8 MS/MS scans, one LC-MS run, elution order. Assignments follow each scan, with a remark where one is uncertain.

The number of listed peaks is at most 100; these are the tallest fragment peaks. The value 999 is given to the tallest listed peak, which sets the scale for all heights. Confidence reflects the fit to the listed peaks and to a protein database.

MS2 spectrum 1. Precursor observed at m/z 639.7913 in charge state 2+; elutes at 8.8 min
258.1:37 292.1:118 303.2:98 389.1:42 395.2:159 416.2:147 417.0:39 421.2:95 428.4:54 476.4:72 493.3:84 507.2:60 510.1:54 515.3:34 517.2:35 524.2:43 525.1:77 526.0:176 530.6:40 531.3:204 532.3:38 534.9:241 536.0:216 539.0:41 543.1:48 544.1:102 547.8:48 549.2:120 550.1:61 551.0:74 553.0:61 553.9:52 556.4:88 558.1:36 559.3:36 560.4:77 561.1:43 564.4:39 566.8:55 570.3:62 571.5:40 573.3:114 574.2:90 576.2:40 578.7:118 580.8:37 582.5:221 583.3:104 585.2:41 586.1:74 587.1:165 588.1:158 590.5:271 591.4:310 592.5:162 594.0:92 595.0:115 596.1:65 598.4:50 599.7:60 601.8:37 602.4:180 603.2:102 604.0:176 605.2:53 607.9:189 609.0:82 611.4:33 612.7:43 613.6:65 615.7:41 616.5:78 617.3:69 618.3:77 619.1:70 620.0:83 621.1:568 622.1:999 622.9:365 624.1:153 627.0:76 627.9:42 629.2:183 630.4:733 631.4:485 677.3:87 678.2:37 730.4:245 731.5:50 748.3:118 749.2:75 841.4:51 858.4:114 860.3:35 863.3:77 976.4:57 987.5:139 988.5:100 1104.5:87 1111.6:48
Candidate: M[Dioxidation]QEQQADLQR
Match confidence: good
Chemical formula: C49H83N17O21S
Explained intensity: 24%
Bonds covered: 8 of 9
Protein: Dynactin subunit 1 (DCTN1, Q14203)
Taxon: Homo sapiens
Neutral mass: 1277.568 Da
Peak annotations: 292.1: b2 | 303.2: y2 | 416.2: y3 | 417.0: y3 M+1 | 421.2: b3 | 531.3: y4 | 549.2: b4 | 602.4: y5 | 630.4: p-H2O²⁺ | 677.3: b5 | 678.2: b5 M+1 | 730.4: y6 | 731.5: y6 M+1 | 748.3: b6 | 841.4: y7-NH3 | 858.4: y7 | 863.3: b7 | 976.4: b8 | 987.5: y8 | 988.5: y8 M+1 | 1104.5: b9

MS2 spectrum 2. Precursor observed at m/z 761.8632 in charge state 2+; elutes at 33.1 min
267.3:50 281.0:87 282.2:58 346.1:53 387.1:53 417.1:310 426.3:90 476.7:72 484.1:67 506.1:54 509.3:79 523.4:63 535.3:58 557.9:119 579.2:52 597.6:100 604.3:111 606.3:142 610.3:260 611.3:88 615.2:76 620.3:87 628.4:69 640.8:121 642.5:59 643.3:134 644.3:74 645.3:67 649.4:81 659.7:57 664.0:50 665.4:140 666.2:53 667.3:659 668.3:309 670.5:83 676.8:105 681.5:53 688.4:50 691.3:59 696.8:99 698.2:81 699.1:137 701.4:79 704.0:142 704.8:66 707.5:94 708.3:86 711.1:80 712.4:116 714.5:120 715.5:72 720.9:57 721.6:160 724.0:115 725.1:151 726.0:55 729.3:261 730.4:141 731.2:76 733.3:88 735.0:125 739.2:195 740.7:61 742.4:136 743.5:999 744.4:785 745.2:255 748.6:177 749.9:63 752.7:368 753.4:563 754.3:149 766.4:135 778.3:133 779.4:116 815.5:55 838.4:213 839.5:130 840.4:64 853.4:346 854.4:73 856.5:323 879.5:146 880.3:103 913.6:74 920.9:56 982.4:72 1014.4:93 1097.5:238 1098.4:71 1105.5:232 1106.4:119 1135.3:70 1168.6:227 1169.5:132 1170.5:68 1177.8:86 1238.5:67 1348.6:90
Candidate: GILAADESVGTM[Dioxidation]GNR
Match confidence: good
Chemical formula: C60H103N19O25S
Explained intensity: 30%
Bonds covered: 10 of 14
Protein: Fructose-bisphosphate aldolase B (ALDOB, P05062)
Taxon: Homo sapiens
Neutral mass: 1521.712 Da
Peak annotations: 426.3: b5 | 509.3: y4 | 523.4: b6-H2O | 610.3: y5 | 611.3: y5 M+1 | 620.3: y12²⁺ | 667.3: y6 | 668.3: y6 M+1 | 670.5: b7 | 752.7: p-H2O²⁺ | 766.4: y7 | 838.4: b9-H2O | 839.5: b9-H2O M+1 | 853.4: y8 | 854.4: y8 M+1 | 856.5: b9 | 913.6: b10 | 982.4: y9 | 1097.5: y10 | 1098.4: y10 M+1 | 1168.6: y11 | 1169.5: y11 M+1 | 1348.6: b14

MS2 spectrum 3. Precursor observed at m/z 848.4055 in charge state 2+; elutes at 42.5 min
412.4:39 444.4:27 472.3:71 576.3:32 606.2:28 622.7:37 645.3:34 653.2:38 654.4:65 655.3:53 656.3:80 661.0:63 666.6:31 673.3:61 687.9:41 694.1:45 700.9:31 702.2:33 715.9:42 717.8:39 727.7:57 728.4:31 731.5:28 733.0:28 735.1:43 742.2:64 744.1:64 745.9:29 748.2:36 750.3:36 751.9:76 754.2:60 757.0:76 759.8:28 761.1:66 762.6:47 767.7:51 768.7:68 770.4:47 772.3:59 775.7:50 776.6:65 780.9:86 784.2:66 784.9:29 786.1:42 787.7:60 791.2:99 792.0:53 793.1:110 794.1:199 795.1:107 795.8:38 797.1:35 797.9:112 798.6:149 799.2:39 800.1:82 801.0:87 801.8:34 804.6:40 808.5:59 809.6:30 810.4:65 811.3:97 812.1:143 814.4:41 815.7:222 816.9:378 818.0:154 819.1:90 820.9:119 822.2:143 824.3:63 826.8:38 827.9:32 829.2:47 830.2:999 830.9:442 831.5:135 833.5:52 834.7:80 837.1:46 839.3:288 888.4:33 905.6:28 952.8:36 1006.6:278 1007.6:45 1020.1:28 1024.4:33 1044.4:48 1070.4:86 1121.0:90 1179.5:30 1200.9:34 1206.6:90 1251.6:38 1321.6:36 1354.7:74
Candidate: NQVAM[Dioxidation]NPTNTIFDAK
Match confidence: speculative
Neutral mass: 1694.796 Da
Peak annotations: 673.3: b6-NH3 | 770.4: b7-NH3 | 791.2: y14²⁺ or y7-NH3 | 808.5: y7 | 809.6: y7 M+1 | 839.3: p-H2O²⁺ | 888.4: b8 | 1006.6: y9 | 1007.6: y9 M+1 | 1354.7: y12

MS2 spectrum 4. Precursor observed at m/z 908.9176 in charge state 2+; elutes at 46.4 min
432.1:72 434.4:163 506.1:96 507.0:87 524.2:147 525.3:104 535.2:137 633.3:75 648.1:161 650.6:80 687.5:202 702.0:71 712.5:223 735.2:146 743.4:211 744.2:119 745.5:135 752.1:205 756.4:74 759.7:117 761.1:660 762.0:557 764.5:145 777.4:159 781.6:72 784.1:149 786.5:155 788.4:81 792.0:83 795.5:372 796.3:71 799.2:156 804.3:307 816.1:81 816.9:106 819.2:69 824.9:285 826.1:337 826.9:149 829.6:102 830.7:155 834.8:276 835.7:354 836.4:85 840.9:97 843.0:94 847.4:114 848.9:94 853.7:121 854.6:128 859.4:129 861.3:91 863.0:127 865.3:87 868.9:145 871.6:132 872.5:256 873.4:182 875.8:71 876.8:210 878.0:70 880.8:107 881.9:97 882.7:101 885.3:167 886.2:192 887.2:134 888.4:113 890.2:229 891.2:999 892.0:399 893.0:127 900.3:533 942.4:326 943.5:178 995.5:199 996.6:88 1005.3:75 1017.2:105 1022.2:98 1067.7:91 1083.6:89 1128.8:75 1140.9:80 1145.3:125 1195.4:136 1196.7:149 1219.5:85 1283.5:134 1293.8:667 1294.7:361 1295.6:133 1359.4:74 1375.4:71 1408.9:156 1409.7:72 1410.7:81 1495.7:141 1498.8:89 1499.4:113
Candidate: M[Dioxidation]SASDPNSSIFLTDTAK
Match confidence: good
Chemical formula: C75H121N19O31S
Explained intensity: 24%
Bonds covered: 11 of 16
Protein: Tryptophan--tRNA ligase, cytoplasmic (WARS1, P23381)
Taxon: Homo sapiens
Neutral mass: 1815.821 Da
Peak annotations: 434.4: y4 | 506.1: b5-H2O | 524.2: b5 | 535.2: y5 | 735.2: b7 | 784.1: y15²⁺ | 795.5: y7 | 804.3: b8-H2O | 900.3: p-H2O²⁺ | 995.5: y9 | 996.6: y9 M+1 | 1005.3: b10-NH3 | 1196.7: y11 | 1293.8: y12 | 1294.7: y12 M+1 | 1408.9: y13 | 1409.7: y13 M+1 | 1495.7: y14 | 1498.8: b14

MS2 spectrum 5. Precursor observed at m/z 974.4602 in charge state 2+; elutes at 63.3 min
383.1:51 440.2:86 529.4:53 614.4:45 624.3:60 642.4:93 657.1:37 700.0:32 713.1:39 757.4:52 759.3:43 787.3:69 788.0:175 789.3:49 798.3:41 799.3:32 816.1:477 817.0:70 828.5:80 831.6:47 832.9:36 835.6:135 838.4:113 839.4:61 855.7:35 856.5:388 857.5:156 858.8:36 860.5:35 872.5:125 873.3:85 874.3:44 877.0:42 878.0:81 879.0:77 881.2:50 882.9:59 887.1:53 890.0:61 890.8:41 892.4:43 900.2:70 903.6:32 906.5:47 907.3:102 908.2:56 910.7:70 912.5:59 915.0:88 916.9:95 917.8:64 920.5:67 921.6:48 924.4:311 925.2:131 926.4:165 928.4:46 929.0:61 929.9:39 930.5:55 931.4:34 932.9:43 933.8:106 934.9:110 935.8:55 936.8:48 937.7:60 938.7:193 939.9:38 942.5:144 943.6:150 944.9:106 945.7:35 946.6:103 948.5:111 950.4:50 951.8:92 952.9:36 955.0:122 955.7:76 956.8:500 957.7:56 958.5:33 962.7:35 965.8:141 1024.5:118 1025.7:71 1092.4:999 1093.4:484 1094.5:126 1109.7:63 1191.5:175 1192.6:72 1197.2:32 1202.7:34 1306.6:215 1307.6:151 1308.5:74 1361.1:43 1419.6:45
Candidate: GFIGPGIDVPAPDM[Dioxidation]STGER
Match confidence: good
Chemical formula: C83H130N22O30S
Explained intensity: 45%
Bonds covered: 7 of 18
Protein: Glutamate dehydrogenase 1, mitochondrial (GLUD1, P00367)
Taxon: Homo sapiens
Neutral mass: 1946.906 Da
Peak annotations: 529.4: b6 | 614.4: a7 | 624.3: b7-H2O | 642.4: b7 | 757.4: b8 | 816.1: y16²⁺ | 838.4: b9-H2O | 839.4: b9-H2O M+1 | 856.5: b9 | 857.5: b9 M+1 | 872.5: y17²⁺ | 907.3: y8-NH3 | 908.2: y8-NH3 M+1 | 924.4: y8 | 925.2: y8 M+1 | 1024.5: b11 | 1025.7: b11 M+1 | 1092.4: y10 | 1093.4: y10 M+1 | 1191.5: y11 | 1192.6: y11 M+1 | 1306.6: y12 | 1307.6: y12 M+1 | 1419.6: y13

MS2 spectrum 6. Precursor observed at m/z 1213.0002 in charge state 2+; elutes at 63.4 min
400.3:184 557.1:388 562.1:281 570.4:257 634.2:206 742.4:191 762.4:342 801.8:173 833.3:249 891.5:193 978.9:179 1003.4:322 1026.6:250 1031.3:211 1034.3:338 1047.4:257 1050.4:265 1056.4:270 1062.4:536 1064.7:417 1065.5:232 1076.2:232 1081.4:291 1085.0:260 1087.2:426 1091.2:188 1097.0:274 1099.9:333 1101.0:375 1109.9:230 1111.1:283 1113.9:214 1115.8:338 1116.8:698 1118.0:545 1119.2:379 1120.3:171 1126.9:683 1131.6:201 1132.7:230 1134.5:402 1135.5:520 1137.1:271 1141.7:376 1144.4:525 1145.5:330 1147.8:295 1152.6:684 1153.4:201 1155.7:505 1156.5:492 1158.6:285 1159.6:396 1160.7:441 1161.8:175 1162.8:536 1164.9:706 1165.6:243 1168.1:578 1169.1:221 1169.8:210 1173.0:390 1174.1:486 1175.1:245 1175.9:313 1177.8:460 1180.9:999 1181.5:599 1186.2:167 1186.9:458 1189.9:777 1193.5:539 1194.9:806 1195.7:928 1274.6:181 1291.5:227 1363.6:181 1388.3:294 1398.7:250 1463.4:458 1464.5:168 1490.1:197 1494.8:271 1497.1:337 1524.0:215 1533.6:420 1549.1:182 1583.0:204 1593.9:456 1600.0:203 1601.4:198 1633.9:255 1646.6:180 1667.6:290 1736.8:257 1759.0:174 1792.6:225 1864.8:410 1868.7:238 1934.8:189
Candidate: DNLTLW[Oxidation]TSDTQGDEAEAGEGGEN
Match confidence: speculative
Neutral mass: 2423.986 Da
Peak annotations: 557.1: b5 | 562.1: y6 | 742.4: b6-NH3 | 762.4: y8 | 833.3: y9 | 1062.4: b9 | 1134.5: y12 | 1274.6: b11-NH3 | 1291.5: b11 | 1363.6: y14 | 1646.6: b15-NH3 | 1792.6: b16 | 1868.7: y18

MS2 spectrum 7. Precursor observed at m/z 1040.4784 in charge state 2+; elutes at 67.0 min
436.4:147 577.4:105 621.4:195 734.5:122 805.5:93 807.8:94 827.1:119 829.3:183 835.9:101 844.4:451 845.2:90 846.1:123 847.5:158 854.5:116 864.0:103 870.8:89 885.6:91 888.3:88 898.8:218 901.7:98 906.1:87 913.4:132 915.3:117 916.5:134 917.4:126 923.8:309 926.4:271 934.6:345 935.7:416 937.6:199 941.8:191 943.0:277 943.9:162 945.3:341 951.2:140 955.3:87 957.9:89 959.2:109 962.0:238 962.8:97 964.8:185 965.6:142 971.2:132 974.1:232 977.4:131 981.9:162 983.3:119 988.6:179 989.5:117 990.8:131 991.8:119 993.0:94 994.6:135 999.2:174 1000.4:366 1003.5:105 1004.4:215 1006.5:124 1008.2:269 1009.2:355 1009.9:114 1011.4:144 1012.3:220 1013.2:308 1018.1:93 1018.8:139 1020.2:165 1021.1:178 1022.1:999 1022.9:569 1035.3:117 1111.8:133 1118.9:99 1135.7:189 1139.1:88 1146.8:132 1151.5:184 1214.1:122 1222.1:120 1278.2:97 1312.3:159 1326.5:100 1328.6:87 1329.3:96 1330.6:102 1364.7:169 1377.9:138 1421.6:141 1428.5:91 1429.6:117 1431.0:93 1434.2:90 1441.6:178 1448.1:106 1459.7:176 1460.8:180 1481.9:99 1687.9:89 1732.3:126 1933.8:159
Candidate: NM[Dioxidation]DPLNDNVTSLLNASSDK
Match confidence: good
Chemical formula: C83H138N24O36S
Explained intensity: 12%
Bonds covered: 7 of 18
Protein: Myosin-11 (MYH11, P35749)
Taxon: Homo sapiens
Neutral mass: 2078.942 Da
Peak annotations: 436.4: y4 | 621.4: y6 | 734.5: y7 | 844.4: y16²⁺ | 847.5: y8 | 916.5: y9-H2O | 934.6: y9 | 1328.6: b12-H2O | 1459.7: b13 or y14-H2O | 1687.9: y16 | 1933.8: b18

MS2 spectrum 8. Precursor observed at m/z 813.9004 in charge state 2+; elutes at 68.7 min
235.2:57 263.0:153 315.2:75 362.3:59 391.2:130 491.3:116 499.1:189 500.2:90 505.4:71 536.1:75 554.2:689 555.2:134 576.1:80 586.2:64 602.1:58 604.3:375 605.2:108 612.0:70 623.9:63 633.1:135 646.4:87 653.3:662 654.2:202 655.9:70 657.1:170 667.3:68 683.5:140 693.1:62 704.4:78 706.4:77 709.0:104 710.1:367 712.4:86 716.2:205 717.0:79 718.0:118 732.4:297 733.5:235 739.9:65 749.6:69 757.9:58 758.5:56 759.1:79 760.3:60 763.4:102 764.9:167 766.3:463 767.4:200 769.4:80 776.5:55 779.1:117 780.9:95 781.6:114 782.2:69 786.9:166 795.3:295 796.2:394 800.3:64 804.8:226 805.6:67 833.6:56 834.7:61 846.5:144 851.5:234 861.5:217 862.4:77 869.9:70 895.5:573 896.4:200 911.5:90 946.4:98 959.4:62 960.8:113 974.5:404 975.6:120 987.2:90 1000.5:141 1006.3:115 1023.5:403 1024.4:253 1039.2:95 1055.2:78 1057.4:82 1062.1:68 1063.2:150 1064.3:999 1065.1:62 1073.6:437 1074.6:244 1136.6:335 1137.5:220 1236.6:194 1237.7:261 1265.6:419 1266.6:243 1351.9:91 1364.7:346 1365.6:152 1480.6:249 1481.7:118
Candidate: VYVELQELVM[Dioxidation]DEK
Match confidence: good
Chemical formula: C71H115N15O26S
Explained intensity: 53%
Bonds covered: 10 of 12
Protein: Band 3 anion transport protein (SLC4A1, P02730)
Taxon: Homo sapiens
Neutral mass: 1625.786 Da
Peak annotations: 235.2: a2 | 263.0: b2 | 362.3: b3 | 391.2: y3 | 491.3: b4 | 554.2: y4 | 555.2: y4 M+1 | 604.3: b5 | 605.2: b5 M+1 | 653.3: y5 | 654.2: y5 M+1 | 704.4: a6 | 732.4: b6 | 766.3: y6 | 767.4: y6 M+1 | 804.8: p-H2O²⁺ | 861.5: b7 | 862.4: b7 M+1 | 895.5: y7 | 896.4: y7 M+1 | 974.5: b8 | 975.6: b8 M+1 | 1023.5: y8 | 1024.4: y8 M+1 | 1073.6: b9 | 1074.6: b9 M+1 | 1136.6: y9 | 1137.5: y9 M+1 | 1236.6: b10 | 1265.6: y10 | 1266.6: y10 M+1 | 1364.7: y11 | 1365.6: y11 M+1 | 1480.6: b12 | 1481.7: b12 M+1

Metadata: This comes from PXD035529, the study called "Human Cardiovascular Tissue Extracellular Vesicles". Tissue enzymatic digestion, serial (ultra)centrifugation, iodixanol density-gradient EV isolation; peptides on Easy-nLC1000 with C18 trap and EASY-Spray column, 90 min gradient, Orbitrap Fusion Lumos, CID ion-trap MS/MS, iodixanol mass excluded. Sample conditions: organism: Homo sapiens; material: carotid artery tissue extracellular vesicles. Proteins were cut into peptides with trypsin. MS instrument: Orbitrap Fusion Lumos | fragmentation: CID. MS2 resolution: low (0.5 m/z tolerance).